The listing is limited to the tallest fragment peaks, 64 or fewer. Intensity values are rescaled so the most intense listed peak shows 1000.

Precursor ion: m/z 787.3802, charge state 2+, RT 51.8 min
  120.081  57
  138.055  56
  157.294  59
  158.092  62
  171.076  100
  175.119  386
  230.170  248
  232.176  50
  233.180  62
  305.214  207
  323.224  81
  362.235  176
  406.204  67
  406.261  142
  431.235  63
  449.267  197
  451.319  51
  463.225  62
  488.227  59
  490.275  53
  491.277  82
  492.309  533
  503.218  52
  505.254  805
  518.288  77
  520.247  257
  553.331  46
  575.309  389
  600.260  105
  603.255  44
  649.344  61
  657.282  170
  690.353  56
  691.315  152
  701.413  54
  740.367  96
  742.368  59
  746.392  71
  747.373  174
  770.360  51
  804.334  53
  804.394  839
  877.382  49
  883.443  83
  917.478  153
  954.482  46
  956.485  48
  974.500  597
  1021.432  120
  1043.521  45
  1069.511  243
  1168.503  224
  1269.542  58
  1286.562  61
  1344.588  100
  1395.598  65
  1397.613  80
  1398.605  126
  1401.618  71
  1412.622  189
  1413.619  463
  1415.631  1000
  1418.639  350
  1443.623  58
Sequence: [TMTpro]-GSC[Trioxidation]GIGGGIGGGSSR (prob. 90%)
Monoisotopic mass: 1572.7487 Da
Share of listed intensity explained: 35%
Cleavages seen: 11 of 14
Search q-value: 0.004
Stretches of unproven order: G8-I9, G12-S14
Ions assigned: y1 at 175.119; y4 at 406.204; y5 at 463.225; y6 at 520.247; y8 at 690.353; y9 at 747.373; y10 at 804.394; y11 at 917.478; y12 at 974.500; b1 at 362.235; b2 at 449.267; b3 at 600.260; b4 at 657.282; b5 at 770.360; y1-17 at 158.092; y6-17 at 503.218; y12-18 at 956.485; a5 at 742.368; cleaved tag at 305.214

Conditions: The sample was taken from Homo sapiens. enzyme=trypsin. Instrument: Orbitrap Exploris 480; fragmentation: HCD.